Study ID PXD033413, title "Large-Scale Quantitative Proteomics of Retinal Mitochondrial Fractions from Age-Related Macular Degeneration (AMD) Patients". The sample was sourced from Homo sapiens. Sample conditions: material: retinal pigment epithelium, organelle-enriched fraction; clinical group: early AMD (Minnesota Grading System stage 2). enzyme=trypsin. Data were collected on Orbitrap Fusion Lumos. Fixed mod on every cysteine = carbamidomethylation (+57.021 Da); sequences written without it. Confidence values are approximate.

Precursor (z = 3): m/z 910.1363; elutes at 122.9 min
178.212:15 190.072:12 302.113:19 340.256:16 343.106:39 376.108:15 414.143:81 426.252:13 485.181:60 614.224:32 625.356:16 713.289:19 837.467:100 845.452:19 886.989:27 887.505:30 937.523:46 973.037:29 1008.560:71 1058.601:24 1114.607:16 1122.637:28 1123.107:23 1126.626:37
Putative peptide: CAQ[-17.0265]AAEVAATVPGAGVGNVGLRPPMVPR
Certainty: toss-up, 40%
Neutral mass: 2727.387 Da
Peak annotations:
178.212 15 ?
190.072 12 ?
302.113 19 ?
340.256 16 ?
343.106 39 b3
376.108 15 ?
414.143 81 b4
426.252 13 ?
485.181 60 b5
614.224 32 b6
625.356 16 ?
713.289 19 b7
837.467 100 y17++
845.452 19 ?
886.989 27 y18++
887.505 30 ?
937.523 46 y19++
973.037 29 y20++
1008.560 71 y21++
1058.601 24 ?
1114.607 16 ?
1122.637 28 ?
1123.107 23 ?
1126.626 37 ?